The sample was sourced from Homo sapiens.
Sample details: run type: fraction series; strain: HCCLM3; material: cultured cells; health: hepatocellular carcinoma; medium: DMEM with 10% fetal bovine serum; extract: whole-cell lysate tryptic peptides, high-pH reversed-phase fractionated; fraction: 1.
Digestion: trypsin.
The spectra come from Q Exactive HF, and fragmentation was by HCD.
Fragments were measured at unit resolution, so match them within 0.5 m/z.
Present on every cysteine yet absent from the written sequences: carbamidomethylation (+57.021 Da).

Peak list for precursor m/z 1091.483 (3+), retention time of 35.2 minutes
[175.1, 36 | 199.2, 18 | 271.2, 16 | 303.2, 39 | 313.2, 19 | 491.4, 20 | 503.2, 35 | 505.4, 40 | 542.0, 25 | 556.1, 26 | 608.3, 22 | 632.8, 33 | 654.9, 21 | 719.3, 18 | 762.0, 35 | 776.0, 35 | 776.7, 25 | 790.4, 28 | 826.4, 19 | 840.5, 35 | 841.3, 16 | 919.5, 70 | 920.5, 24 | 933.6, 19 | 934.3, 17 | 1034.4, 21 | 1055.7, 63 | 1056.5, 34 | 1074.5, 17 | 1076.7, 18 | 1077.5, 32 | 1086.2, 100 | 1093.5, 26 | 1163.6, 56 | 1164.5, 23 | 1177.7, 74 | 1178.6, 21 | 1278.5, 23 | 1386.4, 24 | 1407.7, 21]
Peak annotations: 175.1: y1 | 303.2: y3 | 313.2: b2 or b6^2+ | 503.2: y5 | 505.4: b10^2+ | 556.1: b11^2+ | 608.3: b6-NH3 | 654.9: b13^2+ | 719.3: y7 | 776.0: b15^2+ | 790.4: y8 | 840.5: b16^2+ | 919.5: y9 | 920.5: y9 isotope | 933.6: b18^2+ | 1034.4: y10 | 1055.7: b20^2+ | 1093.5: b11-NH3 | 1163.6: y11 | 1164.5: y11 isotope | 1177.7: b22^2+ | 1278.5: y12 | 1407.7: y13
Candidate sequences:
1. RRPGASPTGETPTIEEGEEDEDEASEAEGAR (firm)
Formula: C130H206N40O59; Calculated monoisotopic mass: 3271.4349 Da; Matched intensity: 62%; Cleavages seen: 15 of 30; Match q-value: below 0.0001; Residues the ladder does not order: R1-E10, P12-T13, I14-E15, G17-E18, S25-E26, A27-E28, G29-A30